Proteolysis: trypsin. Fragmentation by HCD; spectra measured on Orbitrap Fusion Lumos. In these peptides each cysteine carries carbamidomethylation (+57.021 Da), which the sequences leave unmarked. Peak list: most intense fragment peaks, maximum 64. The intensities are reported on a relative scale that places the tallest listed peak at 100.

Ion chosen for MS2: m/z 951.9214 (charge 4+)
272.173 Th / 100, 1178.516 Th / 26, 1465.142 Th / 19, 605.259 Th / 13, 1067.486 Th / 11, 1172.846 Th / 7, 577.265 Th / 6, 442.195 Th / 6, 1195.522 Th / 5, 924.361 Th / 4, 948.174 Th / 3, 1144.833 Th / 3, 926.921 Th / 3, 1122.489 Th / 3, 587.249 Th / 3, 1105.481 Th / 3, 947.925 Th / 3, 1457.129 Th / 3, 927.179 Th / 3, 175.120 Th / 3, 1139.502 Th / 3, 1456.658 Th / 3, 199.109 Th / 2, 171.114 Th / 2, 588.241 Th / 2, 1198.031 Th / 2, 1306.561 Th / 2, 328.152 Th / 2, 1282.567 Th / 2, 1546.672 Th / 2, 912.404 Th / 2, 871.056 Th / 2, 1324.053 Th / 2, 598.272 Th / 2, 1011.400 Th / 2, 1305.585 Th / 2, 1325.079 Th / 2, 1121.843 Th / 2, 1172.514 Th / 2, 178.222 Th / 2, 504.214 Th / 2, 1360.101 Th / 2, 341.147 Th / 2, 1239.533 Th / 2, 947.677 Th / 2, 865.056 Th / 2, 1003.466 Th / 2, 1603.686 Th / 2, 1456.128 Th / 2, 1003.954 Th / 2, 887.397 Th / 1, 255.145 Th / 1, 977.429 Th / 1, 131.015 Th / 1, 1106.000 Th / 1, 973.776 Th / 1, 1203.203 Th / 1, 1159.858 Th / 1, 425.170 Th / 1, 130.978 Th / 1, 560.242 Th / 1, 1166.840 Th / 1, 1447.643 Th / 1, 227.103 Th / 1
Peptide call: TPENYPNAGLTMNYCRNPDADKSPWCYTTDPR (0.90)
Molecular formula: C162H238N46O55S3
Calculated mass: 3803.6403 Da
Cleavages seen: 12 of 31
Observed mass: 3803.656 Da
Order taken from the database: T1-P2, P6-A8, G9-T11, M12-D21, P24-W25, C26-D30
Assignments: {"y1+": 175.120, "y2+": 272.173, "y7+": 912.404, "y9+": 1195.522, "y9++": 598.272, "y10+": 1282.567, "y21++": 1324.053, "y27+++": 1067.486, "y28+++": 1121.843, "y29+++": 1159.858, "b2+": 199.109, "b3+": 328.152, "b4+": 442.195, "b5+": 605.259, "b8+": 887.397, "b21++": 1198.031, "b23++": 1305.585, "b30+++": 1178.516, "y2-NH3+": 255.145, "b4-NH3+": 425.170, "b5-H2O+": 587.249, "b5-NH3+": 588.241, "a2+": 171.114, "a5+": 577.265, "prec-NH3++++": 947.677, "int. PE": 227.103, "int. PEN": 341.147, "int. PENY": 504.214, "prec-NH3++++ 13C": 947.925, "prec-NH3++++ 13C2": 948.174}